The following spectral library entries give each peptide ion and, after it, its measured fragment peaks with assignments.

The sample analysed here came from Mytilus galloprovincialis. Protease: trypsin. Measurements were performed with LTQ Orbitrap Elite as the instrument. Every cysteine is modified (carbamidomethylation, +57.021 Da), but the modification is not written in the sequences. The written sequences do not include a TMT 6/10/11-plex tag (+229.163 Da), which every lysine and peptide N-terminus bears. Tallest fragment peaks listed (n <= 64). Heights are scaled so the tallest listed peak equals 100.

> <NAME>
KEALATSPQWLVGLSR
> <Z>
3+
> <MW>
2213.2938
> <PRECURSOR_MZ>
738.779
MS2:
• 110.072:36
• 115.087:7
• 120.081:8
• 159.093:21 immonium W
• 175.120:18 y1
• 226.120:19
• 230.172:59 intact tag
• 245.126:8 y2-NH3
• 248.182:40
• 253.243:53
• 253.256:100
• 255.250:63
• 255.262:50
• 257.257:55
• 259.264:43
• 259.276:31
• 261.270:52
• 301.209:7
• 330.235:8
• 358.231:11
• 358.741:16 b2^2
• 376.278:12
• 412.200:10 internal PQW
• 432.259:14 y4
• 472.275:13
• 489.363:6
• 527.840:6 b6-H2O^2
• 528.337:16
• 531.328:16 y5
• 543.348:10
• 585.375:11
• 628.364:14
• 636.433:10
• 644.413:19 y6
• 688.482:18 a2
• 713.455:6
• 716.400:12
• 716.473:10 b2
• 735.501:9
• 741.449:14
• 759.514:21 a3
• 787.512:46 b3
• 830.493:26 y7
• 840.524:8
• 872.602:33 a4
• 900.600:33 b4
• 905.607:9
• 941.524:6 y8-NH3
• 943.633:9 a5
• 958.552:10 y8
• 971.632:35 b5
• 987.584:8
• 1044.679:11
• 1055.604:28 y9
• 1072.677:21 b6
• 1131.706:9
• 1141.698:24 b7-H2O
• 1142.633:9 y10
• 1159.711:24 b7
• 1243.688:9 y11
• 1314.725:7 y12
• 1321.823:7
• 1384.828:11 b9
• 1475.943:28
Estimated probability: 0.99

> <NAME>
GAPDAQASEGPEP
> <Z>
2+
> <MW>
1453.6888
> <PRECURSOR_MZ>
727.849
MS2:
• 101.070:8 immonium Q
• 116.070:24 y1
• 136.075:11
• 155.081:32 internal GP
• 186.153:6
• 187.071:8 internal DA
• 199.107:33
• 206.139:6
• 213.087:9 internal PD
• 227.102:54 y2-H2O
• 230.169:36 intact tag
• 235.144:10
• 248.180:8
• 253.241:25
• 253.253:44
• 255.247:26
• 255.260:23
• 257.253:23
• 259.261:23
• 259.274:24
• 261.268:25
• 266.113:8
• 284.123:26 internal APD
• 287.191:9 b1
• 321.176:8
• 324.155:7 y3-H2O
• 330.233:18 a2
• 358.228:57 b2
• 376.275:8
• 467.344:6
• 472.132:6
• 552.633:6
• 570.307:100 b4
• 584.651:7
• 611.826:8
• 625.201:6
• 633.315:6
• 641.344:47 b5
• 658.370:7
• 693.212:6
• 741.406:32 a6
• 769.404:66 b6
• 812.439:12 a7
• 840.439:35 b7
• 851.220:6
• 855.395:7
• 899.473:10 a8
• 909.457:13 b8-H2O
• 927.467:10 b8
• 936.088:8
• 938.371:7
• 1028.514:11 a9
• 1037.961:7
• 1041.475:7
• 1056.511:16 b9
• 1107.530:6
• 1109.128:7
• 1139.020:8
• 1184.100:7
• 1210.474:8
• 1248.622:8
• 1290.896:7
• 1399.185:9
• 1420.837:8
Estimated probability: 0.99

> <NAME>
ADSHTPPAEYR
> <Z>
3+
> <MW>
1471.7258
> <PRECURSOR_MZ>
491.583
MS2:
• 102.055:4 immonium E
• 110.071:100 immonium H
• 111.055:5
• 115.087:4
• 116.071:4
• 136.076:17 immonium Y
• 141.102:9 internal PA-CO
• 158.093:10 y1-NH3
• 169.097:16 internal PA
• 171.113:5
• 173.092:4
• 175.119:30 y1
• 225.099:5 internal SH
• 230.170:39 intact tag
• 251.248:31
• 253.242:30
• 253.254:40
• 257.255:28
• 257.268:27
• 259.262:30
• 259.275:31
• 276.101:4
• 297.665:5
• 298.140:18 internal PAE
• 301.208:6 b1
• 318.161:7 y5^2
• 318.234:4
• 320.668:6 b4^2
• 321.156:12 y2-NH3
• 338.182:36 y2
• 344.251:6
• 348.188:6
• 376.276:42
• 395.193:11 internal PPAE
• 396.715:4
• 416.234:62 b2
• 432.205:4
• 475.271:31 a3
• 485.256:10 b3-H2O
• 502.281:6
• 503.267:92 b3
• 538.262:16 y4
• 587.323:10
• 612.331:52 a4
• 618.287:14 y5-NH3
• 635.315:92 y5
• 640.326:14 b4
• 672.337:6
• 715.341:8 y6-NH3
• 732.368:53 y6
Estimated probability: 0.99

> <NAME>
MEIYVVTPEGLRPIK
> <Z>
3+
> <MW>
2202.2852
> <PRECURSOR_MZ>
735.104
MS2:
• 110.071:6
• 136.075:18 immonium Y
• 173.149:5
• 183.149:5
• 199.107:6
• 230.170:71 intact tag
• 235.144:6
• 243.133:8
• 248.180:7
• 251.247:52
• 253.242:51
• 253.254:100
• 255.248:71
• 255.261:51
• 257.254:64
• 259.261:48
• 259.274:36
• 261.090:7
• 261.268:69
• 284.123:6 internal PEG
• 333.216:13 a1
• 336.134:6
• 361.210:13 b1
• 374.173:5
• 376.275:17 y1
• 406.202:9
• 423.285:6
• 462.258:13 a2
• 490.253:43 b2
• 531.333:22
• 575.342:7 a3
• 586.412:44 y3
• 603.337:43 b3
• 644.417:13
• 654.351:5
• 725.487:10 y4-NH3
• 738.406:5 a4
• 757.508:14
• 758.502:8
• 766.400:51 b4
• 780.748:9
• 781.450:7
• 800.978:6 y12^2
• 837.469:6 a5
• 852.233:5
• 865.469:26 b5
• 964.533:18 b6
• 1025.086:11
• 1085.633:6
• 1138.712:24 y8
• 1139.700:9
• 1140.721:8
• 1195.715:5
• 1234.568:6
• 1239.751:19 y9
• 1314.324:6
• 1338.828:31 y10
• 1370.458:5
• 1437.879:17
• 1472.165:6
• 1492.482:6
• 1496.418:5
• 1525.284:6
• 1600.938:22
Estimated probability: 0.99